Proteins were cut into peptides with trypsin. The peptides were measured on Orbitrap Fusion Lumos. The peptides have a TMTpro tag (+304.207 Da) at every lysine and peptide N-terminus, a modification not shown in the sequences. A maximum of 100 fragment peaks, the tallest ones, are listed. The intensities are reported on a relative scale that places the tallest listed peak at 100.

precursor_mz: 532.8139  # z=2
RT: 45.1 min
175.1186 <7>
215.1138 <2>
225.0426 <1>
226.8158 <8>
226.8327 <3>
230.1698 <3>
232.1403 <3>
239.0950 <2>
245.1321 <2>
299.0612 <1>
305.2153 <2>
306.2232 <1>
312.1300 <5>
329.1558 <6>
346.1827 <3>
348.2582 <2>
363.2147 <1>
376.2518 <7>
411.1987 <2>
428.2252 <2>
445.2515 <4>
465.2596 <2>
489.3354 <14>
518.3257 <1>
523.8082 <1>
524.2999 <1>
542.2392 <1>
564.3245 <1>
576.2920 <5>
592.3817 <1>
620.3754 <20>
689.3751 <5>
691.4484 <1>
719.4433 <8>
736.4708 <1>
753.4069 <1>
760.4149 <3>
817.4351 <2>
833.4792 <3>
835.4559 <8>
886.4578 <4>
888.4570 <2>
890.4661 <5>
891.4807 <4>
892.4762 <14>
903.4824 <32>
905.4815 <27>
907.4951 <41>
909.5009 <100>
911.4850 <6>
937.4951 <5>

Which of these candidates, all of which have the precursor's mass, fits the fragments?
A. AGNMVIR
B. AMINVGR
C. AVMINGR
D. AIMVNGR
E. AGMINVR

The answer is D, AIMVNGR. b and y ions matched to peaks: 3 for A, 7 for B, 7 for C, 11 for D and 4 for E.

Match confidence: high
Assignments:
* 620.3754 = b3
* 489.3354 = b2
* 719.4433 = b4
* 376.2518 = b1
* 175.1186 = y1
* 329.1558 = y3-NH3
* 576.2920 = y5
* 689.3751 = y6
* 445.2515 = y4
* 232.1403 = y2
* 833.4792 = b5
* 346.1827 = y3
* 215.1138 = y2-NH3
* 348.2582 = a1
* 305.2153 = cleaved tag
* 428.2252 = y4-NH3
* 592.3817 = a3
* 691.4484 = a4
* 523.8082 = parent-H2O++
* 524.2999 = parent-NH3++